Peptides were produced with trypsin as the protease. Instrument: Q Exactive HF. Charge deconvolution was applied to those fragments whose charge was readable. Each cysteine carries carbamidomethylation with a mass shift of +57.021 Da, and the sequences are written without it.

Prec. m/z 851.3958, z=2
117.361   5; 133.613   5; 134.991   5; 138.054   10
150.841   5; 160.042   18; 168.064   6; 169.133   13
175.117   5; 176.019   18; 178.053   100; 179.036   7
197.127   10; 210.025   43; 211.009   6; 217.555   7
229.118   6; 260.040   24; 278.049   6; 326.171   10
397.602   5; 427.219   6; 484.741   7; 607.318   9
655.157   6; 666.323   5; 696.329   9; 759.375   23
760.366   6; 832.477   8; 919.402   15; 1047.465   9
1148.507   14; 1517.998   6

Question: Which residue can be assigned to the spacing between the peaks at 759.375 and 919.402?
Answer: Observed difference: 160.027. Matching residue: cysteine (C) with carbamidomethylation. Residue mass: 160.031.

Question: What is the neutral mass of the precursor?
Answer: 1700.777 Da = 2 × (m/z − 1.00728).

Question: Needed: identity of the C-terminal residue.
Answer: Arginine, symbol R.

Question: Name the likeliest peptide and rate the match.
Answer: VEPVETQCPSSQANR (0.99)

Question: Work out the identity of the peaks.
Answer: y1 175.117; b2 229.118; b3 326.171; y7 759.375; y8 919.402; y9 1047.465; y10 1148.507